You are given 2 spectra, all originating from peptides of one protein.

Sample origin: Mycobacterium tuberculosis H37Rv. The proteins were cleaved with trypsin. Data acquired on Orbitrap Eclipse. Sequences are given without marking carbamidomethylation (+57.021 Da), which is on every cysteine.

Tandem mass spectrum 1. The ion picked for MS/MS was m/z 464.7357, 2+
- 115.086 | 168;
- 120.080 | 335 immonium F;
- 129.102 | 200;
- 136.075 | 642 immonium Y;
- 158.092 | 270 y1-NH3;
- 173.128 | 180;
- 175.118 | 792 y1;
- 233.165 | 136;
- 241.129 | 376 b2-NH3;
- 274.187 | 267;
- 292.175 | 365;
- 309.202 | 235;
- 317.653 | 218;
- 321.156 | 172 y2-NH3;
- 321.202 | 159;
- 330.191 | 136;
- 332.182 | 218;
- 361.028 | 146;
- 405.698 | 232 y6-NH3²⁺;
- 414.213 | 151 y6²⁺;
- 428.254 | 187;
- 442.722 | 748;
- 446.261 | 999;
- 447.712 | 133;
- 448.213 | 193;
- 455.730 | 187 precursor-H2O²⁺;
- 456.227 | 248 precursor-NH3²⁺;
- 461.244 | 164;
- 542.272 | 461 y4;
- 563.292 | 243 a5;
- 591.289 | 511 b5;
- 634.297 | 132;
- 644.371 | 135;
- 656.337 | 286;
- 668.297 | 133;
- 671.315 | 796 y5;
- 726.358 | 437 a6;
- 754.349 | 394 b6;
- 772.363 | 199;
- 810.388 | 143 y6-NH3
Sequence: TREGFYR
Confidence: near certain, 99%

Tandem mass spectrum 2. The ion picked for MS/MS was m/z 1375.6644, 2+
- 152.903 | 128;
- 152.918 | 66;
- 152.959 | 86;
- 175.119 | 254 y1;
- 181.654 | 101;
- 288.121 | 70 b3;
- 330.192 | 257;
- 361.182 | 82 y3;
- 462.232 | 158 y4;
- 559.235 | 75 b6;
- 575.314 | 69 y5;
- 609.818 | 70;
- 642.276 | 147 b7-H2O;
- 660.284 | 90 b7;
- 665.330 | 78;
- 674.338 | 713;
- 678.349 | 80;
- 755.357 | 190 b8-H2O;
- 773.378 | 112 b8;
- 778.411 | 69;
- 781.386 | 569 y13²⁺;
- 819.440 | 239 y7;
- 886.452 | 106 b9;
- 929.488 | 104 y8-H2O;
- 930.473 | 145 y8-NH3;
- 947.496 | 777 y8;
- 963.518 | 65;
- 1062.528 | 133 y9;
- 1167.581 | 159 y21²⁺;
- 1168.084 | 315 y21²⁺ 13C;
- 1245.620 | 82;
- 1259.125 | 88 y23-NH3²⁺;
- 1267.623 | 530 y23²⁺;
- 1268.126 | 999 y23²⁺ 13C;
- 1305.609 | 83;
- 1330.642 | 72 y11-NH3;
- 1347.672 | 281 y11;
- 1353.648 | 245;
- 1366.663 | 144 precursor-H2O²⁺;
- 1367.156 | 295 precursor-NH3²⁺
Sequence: TDAEAATLITSDVDERDQPFITGER
Confidence: near certain, 99%

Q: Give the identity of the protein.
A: Isocitrate lyase (icl, P9WKK7).

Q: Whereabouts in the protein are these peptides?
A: TDAEAATLITSDVDERDQPFITGER (229-253), TREGFYR (254-260).

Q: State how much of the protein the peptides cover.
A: The sequence coverage is 32 of 428 residues, equal to 7%.